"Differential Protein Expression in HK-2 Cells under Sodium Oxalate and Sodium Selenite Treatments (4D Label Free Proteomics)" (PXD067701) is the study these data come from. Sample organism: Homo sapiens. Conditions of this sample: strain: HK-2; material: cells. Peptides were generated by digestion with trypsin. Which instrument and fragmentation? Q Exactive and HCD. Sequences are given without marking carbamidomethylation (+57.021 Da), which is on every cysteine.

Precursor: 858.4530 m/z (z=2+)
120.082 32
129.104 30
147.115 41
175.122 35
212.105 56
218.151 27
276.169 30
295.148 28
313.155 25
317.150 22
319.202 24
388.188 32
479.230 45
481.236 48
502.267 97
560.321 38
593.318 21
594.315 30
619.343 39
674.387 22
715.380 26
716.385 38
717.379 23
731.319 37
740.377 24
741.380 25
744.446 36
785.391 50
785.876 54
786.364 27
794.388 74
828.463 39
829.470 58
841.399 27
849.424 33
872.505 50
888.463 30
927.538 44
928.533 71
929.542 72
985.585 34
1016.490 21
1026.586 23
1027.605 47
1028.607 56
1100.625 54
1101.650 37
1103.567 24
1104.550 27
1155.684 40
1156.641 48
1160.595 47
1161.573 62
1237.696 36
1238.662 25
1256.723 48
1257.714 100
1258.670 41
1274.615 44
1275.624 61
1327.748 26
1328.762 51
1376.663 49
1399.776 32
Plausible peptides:
- TTFEHDIQALGTQVR (90%)
Modified residues: none | Molecular formula: C74H118N22O25 | Theoretical neutral mass: 1714.8638 Da | Error: +16.1 ppm | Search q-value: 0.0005 | Protein match: Spectrin beta chain, non-erythrocytic 1 (SPTBN1, Q01082) | Organism: Homo sapiens | Precursor neutral mass: 1714.891 Da | Order not shown by the fragments: T1-E4, A9-L10, G11-V14
Peak identities: Imm-F = 120.082, y1 = 175.122, y5 = 560.321, y11^2 = 619.343, b6 = 731.319, y7 = 744.446, y8 = 872.505, y9 = 985.585, y10 = 1100.625, y11 = 1237.696